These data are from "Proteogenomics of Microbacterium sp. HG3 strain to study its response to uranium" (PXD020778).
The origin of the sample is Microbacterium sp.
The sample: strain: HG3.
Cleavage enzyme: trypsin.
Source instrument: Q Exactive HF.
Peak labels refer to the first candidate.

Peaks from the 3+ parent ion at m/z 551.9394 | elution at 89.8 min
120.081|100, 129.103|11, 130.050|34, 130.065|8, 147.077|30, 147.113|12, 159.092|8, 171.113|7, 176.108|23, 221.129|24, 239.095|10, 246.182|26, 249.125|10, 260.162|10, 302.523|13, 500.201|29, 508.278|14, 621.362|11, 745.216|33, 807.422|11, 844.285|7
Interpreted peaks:
mz,ion
147.113,y1
246.182,y2
508.278,y4
621.362,y5
807.422,y7
249.125,b2
129.103,y1-H2O
221.129,a2
500.201,int. PTDAD
120.081,Imm-F
Best candidate: FTPTDADVDAIFDVK
Probability correct: 90%
Other contenders: none
Calculated mass: 1652.7934 Da
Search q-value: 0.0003